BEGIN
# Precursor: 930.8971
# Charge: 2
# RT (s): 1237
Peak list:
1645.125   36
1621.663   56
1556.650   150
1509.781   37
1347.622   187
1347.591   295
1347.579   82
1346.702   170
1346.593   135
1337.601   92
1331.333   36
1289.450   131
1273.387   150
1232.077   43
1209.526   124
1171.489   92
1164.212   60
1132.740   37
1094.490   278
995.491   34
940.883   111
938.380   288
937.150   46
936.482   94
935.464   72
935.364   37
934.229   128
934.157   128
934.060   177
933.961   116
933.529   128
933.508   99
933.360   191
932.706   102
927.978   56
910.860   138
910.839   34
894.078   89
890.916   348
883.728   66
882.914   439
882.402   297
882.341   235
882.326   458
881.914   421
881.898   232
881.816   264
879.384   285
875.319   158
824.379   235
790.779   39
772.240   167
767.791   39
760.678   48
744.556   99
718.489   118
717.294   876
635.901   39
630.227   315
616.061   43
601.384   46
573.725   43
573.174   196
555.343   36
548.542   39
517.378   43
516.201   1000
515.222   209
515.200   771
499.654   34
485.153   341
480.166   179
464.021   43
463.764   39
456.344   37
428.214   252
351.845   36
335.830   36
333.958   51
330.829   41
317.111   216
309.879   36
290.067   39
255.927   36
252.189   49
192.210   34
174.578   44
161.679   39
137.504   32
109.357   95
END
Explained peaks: 515.200 = y3, 630.227 = y4, 717.294 = y10++, 428.214 = b4, 1094.490 = b9, 1346.593 = b11, 881.914 = parent-H3PO4++
Proposed peptide: LAQDPY[+79.9663]RLGHDPY[+79.9663]R (0.90)
Modified residues: phosphorylation on Y6 and phosphorylation on Y13
Mass error: +2.1 ppm
Intensity explained: 22%
Bond coverage: 4 of 13
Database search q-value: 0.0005
Protein's organism: Homo sapiens
Residues whose order the peaks leave open: L1-D4, P5-G9, P12-R14

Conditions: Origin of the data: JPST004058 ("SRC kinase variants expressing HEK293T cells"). This sample is of Homo sapiens origin. The sample: strain: HEK293T; material: cell lysate; extract: TiO2 phosphopeptide enrichment. Protease: trypsin.